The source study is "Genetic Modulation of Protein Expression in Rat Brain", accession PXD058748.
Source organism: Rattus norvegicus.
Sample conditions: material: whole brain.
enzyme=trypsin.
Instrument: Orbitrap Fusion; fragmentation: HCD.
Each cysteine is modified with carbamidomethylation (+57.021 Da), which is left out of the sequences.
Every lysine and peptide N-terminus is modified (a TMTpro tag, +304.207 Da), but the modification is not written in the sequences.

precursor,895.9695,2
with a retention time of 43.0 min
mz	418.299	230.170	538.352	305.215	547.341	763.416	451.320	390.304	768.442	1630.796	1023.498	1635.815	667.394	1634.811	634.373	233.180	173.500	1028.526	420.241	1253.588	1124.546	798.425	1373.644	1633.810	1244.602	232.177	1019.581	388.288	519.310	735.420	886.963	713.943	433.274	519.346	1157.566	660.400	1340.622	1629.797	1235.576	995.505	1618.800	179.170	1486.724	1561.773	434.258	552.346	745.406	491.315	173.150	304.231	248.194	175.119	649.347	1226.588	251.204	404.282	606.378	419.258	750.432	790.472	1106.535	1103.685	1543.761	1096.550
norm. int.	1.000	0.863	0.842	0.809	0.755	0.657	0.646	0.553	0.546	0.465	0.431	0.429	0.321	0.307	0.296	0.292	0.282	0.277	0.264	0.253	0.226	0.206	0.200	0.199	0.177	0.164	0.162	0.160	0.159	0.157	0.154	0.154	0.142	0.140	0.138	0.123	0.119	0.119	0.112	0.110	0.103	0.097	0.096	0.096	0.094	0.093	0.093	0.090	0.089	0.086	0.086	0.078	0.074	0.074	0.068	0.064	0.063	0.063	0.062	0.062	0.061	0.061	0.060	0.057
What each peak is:
- 305.215: cleaved tag
- 390.304: a1
- 418.299: b1
- 451.320: y1
- 519.346: a2
- 538.352: y2
- 547.341: b2
- 606.378: a3
- 634.373: b3
- 667.394: y3
- 735.420: a4
- 745.406: b4-18
- 750.432: y4-18
- 763.416: b4
- 768.442: y4
- 886.963: precursor-18^2+
- 995.505: a6
- 1023.498: b6
- 1028.526: y6
- 1096.550: a7
- 1106.535: b7-18
- 1124.546: b7
- 1157.566: y7
- 1226.588: y8-18
- 1235.576: b8-18
- 1244.602: y8
- 1253.588: b8
- 1340.622: b9
- 1373.644: y9
Best candidate: LESEMETESK (confident, 99%)
Mods: only the fixed ones; Molecular formula: C63[13C]14H129N13[15N]4O28S; Precursor error: -1.1 ppm; Share of listed intensity explained: 61%; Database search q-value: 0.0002; Neutral mass: 1789.924 Da; Order not shown by the fragments: M5-E6